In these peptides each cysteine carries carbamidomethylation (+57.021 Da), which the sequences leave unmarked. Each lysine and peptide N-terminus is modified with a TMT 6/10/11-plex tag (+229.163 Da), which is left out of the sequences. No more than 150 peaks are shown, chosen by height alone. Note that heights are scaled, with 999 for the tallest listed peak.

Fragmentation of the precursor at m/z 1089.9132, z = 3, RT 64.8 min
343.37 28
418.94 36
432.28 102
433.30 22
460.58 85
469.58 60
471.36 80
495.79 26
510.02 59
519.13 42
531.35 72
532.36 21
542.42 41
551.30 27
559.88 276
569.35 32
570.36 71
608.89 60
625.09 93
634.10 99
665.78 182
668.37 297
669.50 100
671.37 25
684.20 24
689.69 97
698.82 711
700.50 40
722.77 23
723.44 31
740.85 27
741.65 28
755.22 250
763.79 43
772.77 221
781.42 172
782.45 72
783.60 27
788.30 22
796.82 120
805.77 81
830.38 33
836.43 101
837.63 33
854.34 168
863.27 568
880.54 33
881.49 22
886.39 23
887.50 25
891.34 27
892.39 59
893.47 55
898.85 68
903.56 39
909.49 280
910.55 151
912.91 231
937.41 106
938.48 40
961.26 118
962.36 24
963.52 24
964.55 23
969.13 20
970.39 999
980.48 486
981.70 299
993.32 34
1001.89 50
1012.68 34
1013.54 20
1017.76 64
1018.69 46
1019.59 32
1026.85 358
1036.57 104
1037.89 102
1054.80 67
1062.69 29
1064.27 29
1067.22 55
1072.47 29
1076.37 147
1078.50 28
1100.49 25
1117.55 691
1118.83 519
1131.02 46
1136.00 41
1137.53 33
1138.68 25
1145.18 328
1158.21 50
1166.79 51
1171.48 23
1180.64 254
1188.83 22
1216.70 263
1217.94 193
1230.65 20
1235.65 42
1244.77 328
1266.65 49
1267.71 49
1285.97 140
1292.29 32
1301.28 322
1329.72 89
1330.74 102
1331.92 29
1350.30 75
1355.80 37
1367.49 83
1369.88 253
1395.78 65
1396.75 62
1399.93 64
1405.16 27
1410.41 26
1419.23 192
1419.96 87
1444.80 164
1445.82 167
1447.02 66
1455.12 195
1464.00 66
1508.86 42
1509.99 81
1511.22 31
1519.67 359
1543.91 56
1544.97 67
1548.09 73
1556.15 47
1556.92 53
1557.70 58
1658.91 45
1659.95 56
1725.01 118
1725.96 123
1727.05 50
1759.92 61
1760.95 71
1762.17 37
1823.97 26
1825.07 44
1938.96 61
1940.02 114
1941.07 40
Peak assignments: y4 at 432.28, y5 +V at 531.35, y6 +H at 668.37, y7 +I at 781.42, y8 +Q at 909.49, y9 +A at 980.48, y10 +H at 1117.55, y11 +V at 1216.70, y12 +L at 1329.72, y13 +D at 1444.80, y14 +V at 1543.91, y14^2 at 772.77, y15 +D at 1658.91, y16 +T at 1759.92, y16^2 at 880.54, b1 +L at 343.37, b2 +Q at 471.36, b3 +V at 570.36, b5 +EH at 836.43, b7 +TV at 1036.57, b9 +TE at 1266.65, b9^2 at 634.10, b10 +E at 1395.78, b10^2 at 698.82, b11 +I at 1508.86, b11^2 at 755.22, b13 +TD at 1725.01, b13^2 at 863.27, b14 +V at 1823.97, b14^2 at 912.91, b15 +D at 1938.96, b15^2 at 970.39, b16^2 +L at 1026.85, b17^2 +V at 1076.37, b23^2 at 1419.23, y9-NH3 at 963.52, b25-H2O^2 at 1509.99, a3 at 542.42, y17^3 or b9-H2O^2 at 625.09, b6 or y17^2 at 937.41, y4 isotope at 433.30, y5 isotope at 532.36, y6 isotope at 669.50, y7 isotope at 782.45, y8 isotope at 910.55, b10 isotope at 1396.75, y14 isotope at 1544.97, y15 isotope at 1659.95, b13 isotope at 1725.96, y16 isotope at 1760.95
What it could be:
#1 LQVEHTVTEEITDVDLVHAQIHVAEGR | confident
PTMs: only the fixed ones | Calculated monoisotopic mass: 3266.7098 Da | Precursor error: +2.4 ppm | Bond coverage: 20 of 26 | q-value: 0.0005 | Observed mass: 3266.718 Da

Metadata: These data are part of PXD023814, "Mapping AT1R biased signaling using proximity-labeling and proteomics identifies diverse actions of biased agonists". The origin of the sample is Homo sapiens. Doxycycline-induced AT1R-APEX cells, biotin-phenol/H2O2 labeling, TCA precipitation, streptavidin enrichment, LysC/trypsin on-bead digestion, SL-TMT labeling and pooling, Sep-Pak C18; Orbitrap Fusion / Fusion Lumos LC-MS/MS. Sample conditions: material: cells (streptavidin-enriched proximity-labeled proteins); genotype: doxycycline-inducible AT1R-APEX overexpression; extract: biotin-streptavidin enrichment; method: TMT multiplexed labeling, Orbitrap. The digest was prepared with trypsin. Precursor fragmentation: CID. Low-resolution MS/MS; allow 0.5 m/z on fragment masses.